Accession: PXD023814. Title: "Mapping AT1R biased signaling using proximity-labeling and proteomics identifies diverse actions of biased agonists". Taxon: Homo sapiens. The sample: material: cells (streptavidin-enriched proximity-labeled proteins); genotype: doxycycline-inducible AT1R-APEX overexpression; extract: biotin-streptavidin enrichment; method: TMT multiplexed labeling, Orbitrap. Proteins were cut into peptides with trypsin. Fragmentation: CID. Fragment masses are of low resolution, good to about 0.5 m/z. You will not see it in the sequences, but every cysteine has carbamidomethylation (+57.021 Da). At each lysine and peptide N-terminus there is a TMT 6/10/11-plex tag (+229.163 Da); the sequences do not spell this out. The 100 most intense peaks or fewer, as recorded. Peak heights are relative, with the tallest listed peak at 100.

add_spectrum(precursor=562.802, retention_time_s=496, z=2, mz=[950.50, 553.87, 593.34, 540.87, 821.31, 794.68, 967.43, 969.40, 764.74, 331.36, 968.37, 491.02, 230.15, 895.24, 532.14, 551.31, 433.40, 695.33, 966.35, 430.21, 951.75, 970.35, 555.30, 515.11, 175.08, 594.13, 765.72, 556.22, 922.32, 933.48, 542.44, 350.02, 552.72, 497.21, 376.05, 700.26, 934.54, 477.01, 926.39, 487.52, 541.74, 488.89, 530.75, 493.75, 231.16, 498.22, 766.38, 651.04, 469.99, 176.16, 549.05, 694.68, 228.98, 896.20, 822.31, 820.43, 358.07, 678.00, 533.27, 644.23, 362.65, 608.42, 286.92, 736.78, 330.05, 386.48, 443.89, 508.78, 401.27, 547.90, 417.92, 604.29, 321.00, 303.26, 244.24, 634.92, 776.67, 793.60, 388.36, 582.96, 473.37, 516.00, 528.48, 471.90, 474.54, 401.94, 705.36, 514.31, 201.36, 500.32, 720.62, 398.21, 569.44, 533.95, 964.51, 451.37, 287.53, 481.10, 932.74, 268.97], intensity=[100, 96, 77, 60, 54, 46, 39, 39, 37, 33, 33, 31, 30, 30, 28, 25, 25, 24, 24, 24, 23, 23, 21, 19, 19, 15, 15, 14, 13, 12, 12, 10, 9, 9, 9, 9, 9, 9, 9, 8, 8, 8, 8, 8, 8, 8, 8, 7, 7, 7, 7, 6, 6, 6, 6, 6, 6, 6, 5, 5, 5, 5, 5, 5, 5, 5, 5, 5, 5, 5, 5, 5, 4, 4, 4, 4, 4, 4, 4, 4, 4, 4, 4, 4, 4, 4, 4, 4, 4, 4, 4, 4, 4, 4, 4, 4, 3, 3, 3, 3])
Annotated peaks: 175.08 -> y1, 303.26 -> a1, 331.36 -> b1, 430.21 -> b2, 514.31 -> y4-H2O, 532.14 -> y4, 533.27 -> y4 isotope, 553.87 -> parent-H2O++, 593.34 -> b3, 695.33 -> y5, 794.68 -> y6, 821.31 -> b5, 822.31 -> b5 isotope, 950.50 -> b6
Ranked matches: {"TVYPMER": "55%"}